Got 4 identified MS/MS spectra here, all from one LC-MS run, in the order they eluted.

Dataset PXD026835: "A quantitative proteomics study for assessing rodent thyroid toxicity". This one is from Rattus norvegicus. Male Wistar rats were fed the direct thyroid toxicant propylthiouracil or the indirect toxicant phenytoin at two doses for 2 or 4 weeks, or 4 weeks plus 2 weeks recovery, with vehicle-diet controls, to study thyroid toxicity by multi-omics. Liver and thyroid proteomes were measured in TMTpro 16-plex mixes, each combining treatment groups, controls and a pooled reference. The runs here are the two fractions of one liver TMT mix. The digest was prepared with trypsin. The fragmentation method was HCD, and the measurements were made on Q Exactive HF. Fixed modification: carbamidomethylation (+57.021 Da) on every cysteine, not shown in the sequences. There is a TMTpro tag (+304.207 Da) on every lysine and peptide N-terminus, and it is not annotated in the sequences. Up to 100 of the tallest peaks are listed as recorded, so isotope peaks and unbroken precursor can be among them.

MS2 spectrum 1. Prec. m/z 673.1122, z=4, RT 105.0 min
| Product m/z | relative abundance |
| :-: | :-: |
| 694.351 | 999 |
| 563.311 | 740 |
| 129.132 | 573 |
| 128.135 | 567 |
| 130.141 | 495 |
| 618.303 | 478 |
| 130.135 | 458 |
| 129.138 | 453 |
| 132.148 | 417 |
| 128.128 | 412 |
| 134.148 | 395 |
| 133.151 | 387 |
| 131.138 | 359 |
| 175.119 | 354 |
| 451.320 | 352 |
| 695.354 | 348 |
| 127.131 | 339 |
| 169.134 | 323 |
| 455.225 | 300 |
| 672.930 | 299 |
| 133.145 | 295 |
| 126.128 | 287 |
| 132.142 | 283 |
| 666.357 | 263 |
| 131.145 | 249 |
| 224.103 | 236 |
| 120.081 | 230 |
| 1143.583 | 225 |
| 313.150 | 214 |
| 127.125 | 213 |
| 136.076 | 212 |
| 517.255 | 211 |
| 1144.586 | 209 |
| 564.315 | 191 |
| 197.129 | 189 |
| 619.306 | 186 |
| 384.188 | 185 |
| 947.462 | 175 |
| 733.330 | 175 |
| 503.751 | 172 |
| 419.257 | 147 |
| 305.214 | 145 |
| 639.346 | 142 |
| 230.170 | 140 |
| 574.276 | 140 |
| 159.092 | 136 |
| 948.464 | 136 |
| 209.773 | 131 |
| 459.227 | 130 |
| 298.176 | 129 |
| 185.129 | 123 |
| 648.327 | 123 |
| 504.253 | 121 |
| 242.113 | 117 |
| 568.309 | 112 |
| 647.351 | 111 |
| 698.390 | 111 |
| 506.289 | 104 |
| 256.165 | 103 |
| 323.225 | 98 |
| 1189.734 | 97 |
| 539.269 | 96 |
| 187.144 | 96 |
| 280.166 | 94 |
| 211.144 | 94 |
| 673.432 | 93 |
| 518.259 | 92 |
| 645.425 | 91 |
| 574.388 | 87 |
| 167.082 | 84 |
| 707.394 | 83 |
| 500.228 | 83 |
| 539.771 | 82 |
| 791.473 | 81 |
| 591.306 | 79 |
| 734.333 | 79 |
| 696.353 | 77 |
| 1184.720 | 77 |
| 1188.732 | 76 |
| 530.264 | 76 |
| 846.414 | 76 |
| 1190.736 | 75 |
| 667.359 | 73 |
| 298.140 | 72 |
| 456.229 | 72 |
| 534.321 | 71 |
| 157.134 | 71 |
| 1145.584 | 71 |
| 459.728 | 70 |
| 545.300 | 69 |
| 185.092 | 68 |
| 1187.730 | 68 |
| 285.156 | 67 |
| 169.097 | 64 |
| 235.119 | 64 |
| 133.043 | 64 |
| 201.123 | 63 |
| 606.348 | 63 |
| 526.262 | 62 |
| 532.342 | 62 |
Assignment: NSGMPSGAAAIAVLPVTLDTPMNR as its M+2 isotope
Probability correct: 99%
PTMs: only the fixed ones
Share of listed intensity explained: 70%
Source protein: Dihydropteridine reductase (Qdpr, P11348)
Fragment annotation: 694.35 is b4; 563.31 is b3; 129.13 is reporter ion; 128.14 is reporter ion; 130.14 is reporter ion; 618.30 is y5; 130.14 is reporter ion; 129.14 is reporter ion; 132.15 is reporter ion; 128.13 is reporter ion; 134.15 is reporter ion; 133.15 is reporter ion; 131.14 is reporter ion; 175.12 is y1; 695.35 is b4 M+1; 127.13 is reporter ion; 455.23 is internal PSGAAA; 133.15 is reporter ion; 126.13 is reporter ion; 132.14 is reporter ion; 666.36 is a4; 131.15 is reporter ion; 224.10 is internal PSG-18; 1143.58 is y10; 313.15 is internal PSGA; 127.13 is reporter ion; 517.26 is y4; 1144.59 is y10 M+1; 564.32 is b3 M+1; 619.31 is y5 M+1; 384.19 is internal PSGAA; 947.46 is y8; 733.33 is y6; 419.26 is b1; 305.21 is cleaved tag; 948.46 is y8 M+1; 298.18 is internal PVT; 242.11 is internal PSG; 506.29 is b2; 256.17 is internal AAI; 280.17 is internal PVT-18; 518.26 is y4 M+1; 500.23 is y4-17; 734.33 is y6 M+1; 696.35 is b4 M+2; 846.41 is y7; 667.36 is a4 M+1; 456.23 is internal PSGAAA M+1; 1145.58 is y10 M+2; 545.30 is b3-18

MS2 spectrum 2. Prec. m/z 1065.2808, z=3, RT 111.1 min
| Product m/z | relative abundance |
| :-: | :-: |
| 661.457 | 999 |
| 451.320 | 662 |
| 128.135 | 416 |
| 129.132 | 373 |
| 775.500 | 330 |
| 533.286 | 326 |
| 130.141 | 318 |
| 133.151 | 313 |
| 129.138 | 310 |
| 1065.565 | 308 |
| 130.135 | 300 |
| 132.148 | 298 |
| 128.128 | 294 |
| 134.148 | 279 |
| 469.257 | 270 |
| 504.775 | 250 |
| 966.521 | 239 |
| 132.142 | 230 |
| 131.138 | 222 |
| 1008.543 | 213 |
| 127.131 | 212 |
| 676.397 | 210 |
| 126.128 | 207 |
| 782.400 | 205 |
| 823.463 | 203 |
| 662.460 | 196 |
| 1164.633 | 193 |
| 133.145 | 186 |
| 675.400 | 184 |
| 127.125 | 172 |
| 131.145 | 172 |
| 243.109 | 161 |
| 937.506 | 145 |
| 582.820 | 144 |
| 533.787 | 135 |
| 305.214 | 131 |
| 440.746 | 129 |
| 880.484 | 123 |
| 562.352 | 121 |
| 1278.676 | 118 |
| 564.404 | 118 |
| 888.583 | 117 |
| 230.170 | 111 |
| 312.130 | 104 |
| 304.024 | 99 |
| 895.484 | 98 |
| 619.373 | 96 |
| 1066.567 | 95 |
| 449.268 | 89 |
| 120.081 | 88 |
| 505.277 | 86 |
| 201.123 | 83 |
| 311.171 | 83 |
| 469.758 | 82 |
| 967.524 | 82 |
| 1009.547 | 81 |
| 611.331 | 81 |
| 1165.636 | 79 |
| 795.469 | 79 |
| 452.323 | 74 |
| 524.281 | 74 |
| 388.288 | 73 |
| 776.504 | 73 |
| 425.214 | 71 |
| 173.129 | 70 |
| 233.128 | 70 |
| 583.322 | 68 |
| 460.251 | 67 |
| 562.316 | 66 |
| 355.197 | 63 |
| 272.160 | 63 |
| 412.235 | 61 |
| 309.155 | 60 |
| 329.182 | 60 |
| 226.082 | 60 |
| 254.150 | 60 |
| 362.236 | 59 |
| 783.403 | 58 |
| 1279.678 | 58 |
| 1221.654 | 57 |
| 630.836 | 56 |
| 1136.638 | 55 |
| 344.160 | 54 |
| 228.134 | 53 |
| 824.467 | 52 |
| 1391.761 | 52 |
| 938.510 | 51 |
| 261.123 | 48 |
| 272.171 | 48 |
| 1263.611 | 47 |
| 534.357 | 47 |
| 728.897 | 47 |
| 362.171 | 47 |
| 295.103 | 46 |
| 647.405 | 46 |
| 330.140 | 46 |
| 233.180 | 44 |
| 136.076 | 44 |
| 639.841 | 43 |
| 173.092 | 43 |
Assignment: GSLGGFGGAGVGGITAVTVNQSLLNPLK as its M+1 isotope
Probability correct: 98%
PTMs: only the fixed ones
Share of listed intensity explained: 70%
Source protein: Keratin, type II cytoskeletal 8 (Krt8, Q10758)
Fragment annotation: 661.46 is y3; 451.32 is y1; 128.14 is reporter ion; 129.13 is reporter ion; 775.50 is y4; 130.14 is reporter ion; 133.15 is reporter ion; 129.14 is reporter ion; 130.14 is reporter ion; 132.15 is reporter ion; 128.13 is reporter ion; 134.15 is reporter ion; 132.14 is reporter ion; 131.14 is reporter ion; 1008.54 is b9; 127.13 is reporter ion; 676.40 is b5; 126.13 is reporter ion; 823.46 is b6; 662.46 is y3 M+1; 1164.63 is b11; 133.15 is reporter ion; 127.13 is reporter ion; 131.15 is reporter ion; 243.11 is internal NQ; 937.51 is b8; 305.21 is cleaved tag; 880.48 is b7; 562.35 is b3; 1278.68 is b13; 564.40 is y2; 888.58 is y5; 312.13 is internal NQS-18; 619.37 is b4; 449.27 is b2; 120.08 is F immonium; 201.12 is internal SL; 311.17 is internal QSL-18; 1009.55 is b9 M+1; 1165.64 is b11 M+1; 795.47 is a6; 452.32 is y1 M+1; 776.50 is y4 M+1; 173.13 is internal SL-28; 272.16 is internal GIT; 329.18 is internal QSL; 254.15 is internal GIT-18; 362.24 is b1; 1279.68 is b13 M+1; 1221.65 is b12; 1136.64 is a11; 228.13 is internal LN; 824.47 is b6 M+1; 1391.76 is b14; 938.51 is b8 M+1; 534.36 is a3; 330.14 is internal NQS; 173.09 is internal TA

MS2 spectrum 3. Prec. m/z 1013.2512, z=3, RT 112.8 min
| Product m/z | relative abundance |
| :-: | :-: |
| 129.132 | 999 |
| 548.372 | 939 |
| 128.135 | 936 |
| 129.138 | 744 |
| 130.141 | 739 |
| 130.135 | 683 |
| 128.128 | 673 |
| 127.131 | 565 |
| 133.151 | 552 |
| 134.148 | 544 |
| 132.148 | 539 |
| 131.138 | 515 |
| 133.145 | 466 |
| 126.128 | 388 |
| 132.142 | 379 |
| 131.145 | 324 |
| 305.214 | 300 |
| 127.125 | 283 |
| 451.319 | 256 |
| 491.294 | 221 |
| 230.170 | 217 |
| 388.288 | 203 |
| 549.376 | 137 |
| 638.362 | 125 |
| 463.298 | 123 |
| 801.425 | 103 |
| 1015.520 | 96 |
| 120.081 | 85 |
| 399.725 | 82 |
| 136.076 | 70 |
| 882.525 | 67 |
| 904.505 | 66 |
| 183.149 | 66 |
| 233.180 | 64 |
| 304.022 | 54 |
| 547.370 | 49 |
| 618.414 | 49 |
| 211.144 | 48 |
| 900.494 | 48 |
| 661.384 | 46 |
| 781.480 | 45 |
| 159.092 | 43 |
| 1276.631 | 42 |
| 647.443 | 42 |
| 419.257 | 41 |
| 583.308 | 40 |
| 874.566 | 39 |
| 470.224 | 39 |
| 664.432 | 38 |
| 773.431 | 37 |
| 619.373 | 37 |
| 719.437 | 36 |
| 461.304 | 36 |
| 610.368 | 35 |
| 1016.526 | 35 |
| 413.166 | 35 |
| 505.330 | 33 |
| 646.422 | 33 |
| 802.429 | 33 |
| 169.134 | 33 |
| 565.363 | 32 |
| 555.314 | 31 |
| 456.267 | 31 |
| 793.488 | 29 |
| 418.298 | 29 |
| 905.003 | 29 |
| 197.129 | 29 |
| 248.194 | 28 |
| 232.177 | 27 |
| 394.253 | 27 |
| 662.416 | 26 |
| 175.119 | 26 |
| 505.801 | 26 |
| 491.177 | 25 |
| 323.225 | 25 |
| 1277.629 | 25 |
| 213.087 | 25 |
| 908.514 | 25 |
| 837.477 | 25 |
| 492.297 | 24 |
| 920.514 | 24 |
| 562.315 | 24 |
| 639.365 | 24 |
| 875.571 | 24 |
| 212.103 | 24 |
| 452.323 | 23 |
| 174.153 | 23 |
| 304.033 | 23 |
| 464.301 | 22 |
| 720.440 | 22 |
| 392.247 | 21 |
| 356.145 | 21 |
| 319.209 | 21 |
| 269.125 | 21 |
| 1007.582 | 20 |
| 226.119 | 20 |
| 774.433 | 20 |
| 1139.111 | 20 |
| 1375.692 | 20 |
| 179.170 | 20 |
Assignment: WFYVDFGGVKPVGSELVPK as its M+1 isotope
Probability correct: 99%
PTMs: only the fixed ones
Share of listed intensity explained: 86%
Source protein: Electrogenic aspartate/glutamate antiporter SLC25A13, mitochondrial (Slc25a13, F1LZW6)
Fragment annotation: 129.13 is reporter ion; 548.37 is y2; 128.14 is reporter ion; 129.14 is reporter ion; 130.14 is reporter ion; 130.14 is reporter ion; 128.13 is reporter ion; 127.13 is reporter ion; 133.15 is reporter ion; 134.15 is reporter ion; 132.15 is reporter ion; 131.14 is reporter ion; 133.15 is reporter ion; 126.13 is reporter ion; 132.14 is reporter ion; 131.15 is reporter ion; 305.21 is cleaved tag; 127.13 is reporter ion; 451.32 is y1; 491.29 is b1; 549.38 is y2 M+1; 638.36 is b2; 463.30 is a1; 801.43 is b3; 1015.52 is b5; 120.08 is F immonium; 136.08 is Y immonium; 904.51 is b10^2+; 900.49 is b4; 159.09 is W immonium; 1276.63 is b8; 647.44 is y3; 583.31 is internal PVGSEL; 470.22 is internal PVGSE; 773.43 is a3; 610.37 is a2; 1016.53 is b5 M+1; 646.42 is internal GGVK; 802.43 is b3 M+1; 169.13 is internal PV-28; 905.00 is b10^2+ M+1; 197.13 is internal PV; 1277.63 is b8 M+1; 492.30 is b1 M+1; 639.37 is b2 M+1; 452.32 is y1 M+1; 464.30 is a1 M+1; 774.43 is a3 M+1; 1139.11 is b15^2+; 1375.69 is b9

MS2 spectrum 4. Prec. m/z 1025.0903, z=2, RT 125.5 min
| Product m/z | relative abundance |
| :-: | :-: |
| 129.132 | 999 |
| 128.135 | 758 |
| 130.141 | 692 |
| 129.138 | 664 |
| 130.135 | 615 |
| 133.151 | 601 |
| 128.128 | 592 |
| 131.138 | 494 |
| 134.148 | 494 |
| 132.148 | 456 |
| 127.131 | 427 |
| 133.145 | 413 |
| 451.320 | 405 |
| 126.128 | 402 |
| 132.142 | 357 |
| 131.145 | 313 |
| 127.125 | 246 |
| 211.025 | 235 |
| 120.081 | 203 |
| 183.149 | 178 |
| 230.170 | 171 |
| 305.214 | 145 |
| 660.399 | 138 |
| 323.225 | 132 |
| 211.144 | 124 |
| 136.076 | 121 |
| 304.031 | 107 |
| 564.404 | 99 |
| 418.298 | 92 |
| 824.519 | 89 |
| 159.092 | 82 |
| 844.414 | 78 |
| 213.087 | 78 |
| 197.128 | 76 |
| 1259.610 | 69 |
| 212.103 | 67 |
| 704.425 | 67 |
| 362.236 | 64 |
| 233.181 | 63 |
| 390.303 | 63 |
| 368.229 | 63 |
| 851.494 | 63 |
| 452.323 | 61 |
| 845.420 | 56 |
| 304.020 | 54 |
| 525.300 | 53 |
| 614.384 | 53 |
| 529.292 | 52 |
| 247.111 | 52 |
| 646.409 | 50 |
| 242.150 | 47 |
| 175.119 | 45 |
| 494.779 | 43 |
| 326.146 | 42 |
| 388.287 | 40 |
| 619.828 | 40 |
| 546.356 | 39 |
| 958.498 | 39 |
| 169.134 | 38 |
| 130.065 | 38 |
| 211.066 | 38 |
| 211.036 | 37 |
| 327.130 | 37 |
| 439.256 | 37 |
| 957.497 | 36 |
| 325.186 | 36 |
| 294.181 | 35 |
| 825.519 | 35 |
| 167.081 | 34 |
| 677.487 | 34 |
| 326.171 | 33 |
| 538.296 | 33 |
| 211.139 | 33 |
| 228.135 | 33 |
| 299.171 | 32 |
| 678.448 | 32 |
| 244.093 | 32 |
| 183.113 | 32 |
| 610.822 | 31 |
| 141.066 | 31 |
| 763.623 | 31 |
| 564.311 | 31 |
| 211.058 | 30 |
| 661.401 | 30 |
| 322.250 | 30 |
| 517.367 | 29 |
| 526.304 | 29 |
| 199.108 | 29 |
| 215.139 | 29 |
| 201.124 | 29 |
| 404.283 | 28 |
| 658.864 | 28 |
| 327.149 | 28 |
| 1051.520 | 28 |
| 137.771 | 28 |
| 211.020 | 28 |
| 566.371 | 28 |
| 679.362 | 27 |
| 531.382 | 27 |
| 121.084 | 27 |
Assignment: GYFGDIWDIILK as its M+1 isotope
Probability correct: 99%
PTMs: only the fixed ones
Share of listed intensity explained: 74%
Source protein: Fatty-acid amide hydrolase 1 (Faah, P97612)
Fragment annotation: 129.13 is reporter ion; 128.14 is reporter ion; 130.14 is reporter ion; 129.14 is reporter ion; 130.14 is reporter ion; 133.15 is reporter ion; 128.13 is reporter ion; 131.14 is reporter ion; 134.15 is reporter ion; 132.15 is reporter ion; 127.13 is reporter ion; 133.15 is reporter ion; 451.32 is y1; 126.13 is reporter ion; 132.14 is reporter ion; 131.15 is reporter ion; 127.13 is reporter ion; 120.08 is F immonium; 305.21 is cleaved tag; 660.40 is y8^2+; 136.08 is Y immonium; 564.40 is y2; 159.09 is W immonium; 844.41 is b5; 362.24 is b1; 452.32 is y1 M+1; 845.42 is b5 M+1; 525.30 is b2; 958.50 is b6 M+1; 957.50 is b6; 677.49 is y3; 526.30 is b2 M+1; 121.08 is F immonium M+1